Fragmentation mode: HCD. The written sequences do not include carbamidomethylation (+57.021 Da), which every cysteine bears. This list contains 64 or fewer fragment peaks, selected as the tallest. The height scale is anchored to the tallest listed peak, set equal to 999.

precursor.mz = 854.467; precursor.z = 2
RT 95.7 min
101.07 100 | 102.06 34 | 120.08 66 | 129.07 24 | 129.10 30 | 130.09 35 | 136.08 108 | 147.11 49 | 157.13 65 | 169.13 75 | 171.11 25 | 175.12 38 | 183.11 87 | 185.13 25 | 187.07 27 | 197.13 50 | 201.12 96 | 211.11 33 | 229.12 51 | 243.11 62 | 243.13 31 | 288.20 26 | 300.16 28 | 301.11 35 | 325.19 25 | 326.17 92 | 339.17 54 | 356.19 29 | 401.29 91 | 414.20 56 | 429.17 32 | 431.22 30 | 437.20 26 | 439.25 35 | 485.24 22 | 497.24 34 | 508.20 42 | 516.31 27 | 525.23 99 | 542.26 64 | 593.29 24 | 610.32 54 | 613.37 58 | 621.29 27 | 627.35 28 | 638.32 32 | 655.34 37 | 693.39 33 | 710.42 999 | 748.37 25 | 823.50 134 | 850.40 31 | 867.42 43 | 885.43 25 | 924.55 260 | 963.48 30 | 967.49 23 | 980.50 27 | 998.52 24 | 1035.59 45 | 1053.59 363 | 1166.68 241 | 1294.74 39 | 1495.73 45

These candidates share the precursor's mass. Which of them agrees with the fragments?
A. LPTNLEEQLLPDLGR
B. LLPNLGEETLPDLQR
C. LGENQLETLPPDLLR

LGENQLETLPPDLLR, choice C. Matches among the b and y ions: 1 for A, 2 for B and 18 for C.

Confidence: confident, 99%
Fragment assignments:
- 101.07: immonium Q
- 102.06: immonium E
- 171.11: b2+
- 175.12: y1+
- 187.07: internal-GE
- 201.12: internal-DL-CO
- 229.12: internal-DL
- 243.11: internal-NQ
- 243.13: internal-LE
- 288.20: y2+
- 300.16: b3+
- 301.11: internal-GEN
- 326.17: internal-PDL
- 356.19: internal-NQL
- 401.29: y3+
- 414.20: b4+
- 429.17: internal-GENQ
- 439.25: internal-PDLL
- 485.24: internal-ENQL
- 516.31: y4+
- 525.23: b5-NH3+
- 542.26: b5+
- 613.37: y5+
- 627.35: a6+
- 638.32: b6-NH3+
- 655.34: b6+
- 693.39: y6-NH3+
- 710.42: y6+
- 823.50: y7+
- 867.42: b8-H2O+
- 885.43: b8+
- 924.55: y8+
- 980.50: b9-H2O+
- 998.52: b9+
- 1035.59: y9-H2O+
- 1053.59: y9+
- 1166.68: y10+
- 1294.74: y11+